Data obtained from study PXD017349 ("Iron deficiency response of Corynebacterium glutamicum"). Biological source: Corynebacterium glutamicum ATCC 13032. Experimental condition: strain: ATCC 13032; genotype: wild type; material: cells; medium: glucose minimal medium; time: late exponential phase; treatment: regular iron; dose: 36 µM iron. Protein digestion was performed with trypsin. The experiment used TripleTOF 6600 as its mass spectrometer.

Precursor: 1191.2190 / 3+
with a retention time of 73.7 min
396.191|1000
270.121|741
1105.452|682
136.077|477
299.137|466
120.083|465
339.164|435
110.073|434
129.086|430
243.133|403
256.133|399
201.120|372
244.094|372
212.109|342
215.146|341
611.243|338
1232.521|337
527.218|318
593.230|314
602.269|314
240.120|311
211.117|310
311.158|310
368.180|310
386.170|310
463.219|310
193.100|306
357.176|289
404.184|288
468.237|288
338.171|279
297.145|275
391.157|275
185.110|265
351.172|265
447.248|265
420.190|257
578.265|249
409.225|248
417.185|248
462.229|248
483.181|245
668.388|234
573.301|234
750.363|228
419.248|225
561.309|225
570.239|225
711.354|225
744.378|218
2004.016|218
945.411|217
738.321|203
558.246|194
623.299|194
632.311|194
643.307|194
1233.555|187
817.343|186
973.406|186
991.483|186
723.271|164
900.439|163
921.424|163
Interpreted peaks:
- y2+ +HN, 270.121
- y3+ +F, 417.185
- y5+ +GQ, 602.269
- y10+, 1105.452
- y11+ +K, 1233.555
- b4+, 357.176
- b4-H2O+, 339.164
- b5-H2O+, 396.191
- a2+, 201.120
- internal PNS, 299.137
- internal PNSS, 386.170
- imm H, 110.073
- imm F, 120.083
- imm Y, 136.077
Rank 1: EVGAGYFDQIATTVDPNSSTTALKGSTEEGQFHN
Chance of being right: 60%
Measured neutral mass: 3570.635 Da